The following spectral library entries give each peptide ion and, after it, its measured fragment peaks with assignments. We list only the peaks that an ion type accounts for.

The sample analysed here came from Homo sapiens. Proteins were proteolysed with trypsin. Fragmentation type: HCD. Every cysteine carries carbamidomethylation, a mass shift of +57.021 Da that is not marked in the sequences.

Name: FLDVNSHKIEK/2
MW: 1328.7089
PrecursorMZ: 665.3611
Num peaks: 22
120.081 78 immonium F
129.102 21 y1-H2O
147.112 25 y1
233.164 100 a2
258.144 22 y2-H2O
261.159 44 b2
276.156 8 y2
376.187 63 b3
389.240 10 y3
477.771 19 y8++
526.281 7 y9-H2O++
535.285 47 y9++
571.285 8 b5-H2O
591.826 11 y10++
654.391 19 y5
741.421 19 y6
855.469 55 y7
924.449 7 b8-NH3
941.478 21 b8
954.533 29 y8
1054.564 8 b9
1069.562 97 y9
Certainty: 0.99

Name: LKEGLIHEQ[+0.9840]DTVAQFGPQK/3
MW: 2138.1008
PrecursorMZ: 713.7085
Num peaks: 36
110.071 10 immonium H
120.081 8 immonium F
129.102 100 y1-H2O
130.086 3 y1-NH3
147.113 8 y1
226.119 8 int. PQ
242.186 18 b2
300.154 4 int. EGL
371.228 8 b3
372.224 14 y3
429.246 27 y4
525.287 3 b9++
576.313 29 y5
582.797 4 b10++
624.314 11 b11-H2O++
633.321 13 b11++
676.014 3 y18+++
682.858 10 b12++
687.350 9 y6-NH3
704.370 14 y6
708.037 5 p-NH3+++
718.376 8 b13++
743.357 25 y13++
775.406 48 y7
799.888 8 y14++
874.479 10 y8
884.952 21 y16++
940.462 19 y17-H2O++
940.958 32 y17-NH3++
949.469 47 y17++
975.520 12 y9
1013.514 8 y18++
1014.010 12 y18++ 13C
1090.552 10 y10
1219.598 11 y11
1348.638 12 y12
Certainty: 0.99

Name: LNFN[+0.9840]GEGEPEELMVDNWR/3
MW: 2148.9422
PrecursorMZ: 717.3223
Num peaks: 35
102.055 26 immonium E
104.053 19 immonium M
120.081 20 immonium F
159.091 7 immonium W
175.118 11 y1
187.071 10 int. GE
199.107 16 int. EP-CO
203.121 7 int. MV-CO
211.107 7 b2-NH3
227.102 34 int. EP
228.134 29 b2
231.116 4 int. MV
302.098 3 int. N[+0.9840]GE
356.144 40 int. EPE
361.197 8 y2
375.200 9 b3
469.226 8 int. PEEL
475.240 37 y3
490.223 11 b4
590.267 61 y4
635.793 7 y10-H2O++
644.802 18 y10++
689.334 100 y5
820.375 100 y6
844.348 7 b8-H2O
845.331 12 b8-NH3
862.353 28 b8
933.458 37 y7
1062.499 21 y8
1071.421 4 b10-NH3
1088.455 11 b10
1191.535 11 y9
1200.460 6 b11-NH3
1217.494 21 b11
1288.601 19 y10
Certainty: 0.99

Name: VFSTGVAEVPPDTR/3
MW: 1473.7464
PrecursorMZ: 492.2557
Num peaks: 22
120.081 20 immonium F
173.092 1 int. AE-CO
175.119 9 y1
201.087 12 int. AE
219.149 9 a2
244.626 3 y4++
247.144 3 b2
276.166 56 y2
293.153 54 y5++
300.156 2 int. VAE
310.138 3 int. PPD
391.193 4 y3
398.203 2 y7-H2O++
474.236 3 b5-H2O
488.245 30 y4
573.305 4 b6-H2O
585.298 100 y5
591.314 4 b6
662.347 3 b7
684.362 9 y6
791.397 2 b8
884.447 5 y8
Certainty: 0.99

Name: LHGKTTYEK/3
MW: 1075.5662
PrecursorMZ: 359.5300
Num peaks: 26
102.055 11 immonium E
110.071 81 immonium H
129.102 100 y1-H2O
130.086 45 y1-NH3
136.075 50 immonium Y
147.112 48 y1
186.123 19 int. GK
195.087 25 int. HG
223.155 20 a2
237.123 16 int. TY-CO
251.150 39 b2
258.144 38 y2-H2O
265.118 17 int. TY
276.155 21 y2
293.112 9 int. YE
308.171 6 b3
321.834 20 y8+++
323.182 16 int. HGK
413.718 5 y7++
439.218 25 y3
473.241 4 y8-H2O++
482.247 15 y8++
540.265 20 y4
623.300 5 y5-H2O
641.312 20 y5
826.425 9 y7
Certainty: 0.99